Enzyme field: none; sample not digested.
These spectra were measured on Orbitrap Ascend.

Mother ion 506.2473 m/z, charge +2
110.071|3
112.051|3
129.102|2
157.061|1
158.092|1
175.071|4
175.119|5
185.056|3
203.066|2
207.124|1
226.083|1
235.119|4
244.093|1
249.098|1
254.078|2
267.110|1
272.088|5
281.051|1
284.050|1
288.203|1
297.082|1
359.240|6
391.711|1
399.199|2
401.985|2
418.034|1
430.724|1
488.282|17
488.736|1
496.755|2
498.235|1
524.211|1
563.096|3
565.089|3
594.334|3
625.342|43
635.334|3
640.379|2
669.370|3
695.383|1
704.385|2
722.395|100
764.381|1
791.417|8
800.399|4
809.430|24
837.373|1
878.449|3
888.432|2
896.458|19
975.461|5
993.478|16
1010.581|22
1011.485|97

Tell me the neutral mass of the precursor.
From (m/z − 1.00728) × 2 we get 1010.480 Da.

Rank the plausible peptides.
1. DSSPHEALR (confidence 0.99)

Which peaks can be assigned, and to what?
- 175.119: y1
- 288.203: y2
- 359.240: y3
- 488.282: y4
- 625.342: y5
- 722.395: y6
- 809.430: y7
- 896.458: y8
- 203.066: b2
- 524.211: b5
- 837.373: b8
- 158.092: y1-NH3
- 704.385: y6-H2O
- 791.417: y7-H2O
- 878.449: y8-H2O
- 185.056: b2-H2O
- 272.088: b3-H2O
- 175.071: a2
- 1011.485: precursor
- 207.124: internal PH-CO
- 235.119: internal PH
- 249.098: internal HE-H2O
- 267.110: internal HE
- 110.071: imm. H

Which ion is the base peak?
m/z 722.395 = y6; the last 6 residues (PHEALR), charge 1+.

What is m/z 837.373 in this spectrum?
The peak at m/z 837.373 is the ion b8, which here means the first 8 residues (DSSPHEAL), charge 1+.

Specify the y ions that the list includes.
y1, y2, y3, y4, y5, y6, y7 and y8.